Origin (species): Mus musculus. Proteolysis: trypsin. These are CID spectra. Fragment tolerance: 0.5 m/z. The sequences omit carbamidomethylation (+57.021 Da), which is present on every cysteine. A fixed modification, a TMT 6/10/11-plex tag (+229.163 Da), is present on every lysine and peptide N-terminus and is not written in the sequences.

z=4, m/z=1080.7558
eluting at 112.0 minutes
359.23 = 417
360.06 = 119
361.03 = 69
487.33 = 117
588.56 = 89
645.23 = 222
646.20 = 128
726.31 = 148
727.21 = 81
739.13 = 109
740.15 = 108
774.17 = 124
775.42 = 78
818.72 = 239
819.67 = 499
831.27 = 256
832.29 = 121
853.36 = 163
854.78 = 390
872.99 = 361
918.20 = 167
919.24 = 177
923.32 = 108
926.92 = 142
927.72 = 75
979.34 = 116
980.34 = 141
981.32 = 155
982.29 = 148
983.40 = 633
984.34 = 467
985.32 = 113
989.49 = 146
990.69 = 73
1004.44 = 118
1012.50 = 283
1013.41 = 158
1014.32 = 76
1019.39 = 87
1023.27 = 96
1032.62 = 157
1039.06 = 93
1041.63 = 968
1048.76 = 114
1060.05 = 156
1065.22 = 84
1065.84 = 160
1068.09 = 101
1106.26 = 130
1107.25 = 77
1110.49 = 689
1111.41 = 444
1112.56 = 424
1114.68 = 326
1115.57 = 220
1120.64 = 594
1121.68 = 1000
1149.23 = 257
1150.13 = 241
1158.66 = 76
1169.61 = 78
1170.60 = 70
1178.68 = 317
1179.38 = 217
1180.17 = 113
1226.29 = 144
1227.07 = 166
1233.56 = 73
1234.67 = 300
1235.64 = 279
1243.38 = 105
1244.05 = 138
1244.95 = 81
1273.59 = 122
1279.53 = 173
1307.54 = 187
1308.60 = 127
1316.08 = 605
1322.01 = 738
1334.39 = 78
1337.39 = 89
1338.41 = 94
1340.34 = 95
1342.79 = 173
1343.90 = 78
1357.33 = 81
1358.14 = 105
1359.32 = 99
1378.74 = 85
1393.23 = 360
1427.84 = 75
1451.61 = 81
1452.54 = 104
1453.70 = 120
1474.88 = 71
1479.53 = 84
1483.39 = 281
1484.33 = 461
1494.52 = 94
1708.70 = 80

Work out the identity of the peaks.
y_3	359.23
y_4	487.33
y_6	645.23
y_7	774.17
y_8	831.27
y_10	1019.39
y_14	1337.39
y_19++	926.92
y_21++	1012.50
y_23++	1114.68
y_24++	1178.68
y_25++	1243.38
y_26++	1307.54
y_27++	1342.79
b_5	853.36
b_6	981.32
b_7	1110.49
b_9	1338.41
b_10	1451.61
b_17++	1120.64
b_20++	1234.67
y_24-H2O++	1169.61
y_3 13C	360.06
y_8 13C	832.29
b_7 13C	1111.41

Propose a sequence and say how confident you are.
MYTDIQEPMLNAAQEQFGGNPFATVGSSSTSGEGTQPSR 99%

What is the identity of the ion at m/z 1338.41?
You are looking at b_9 at m/z 1338.41, which corresponds to the first 9 residues (MYTDIQEPM), charge 1+.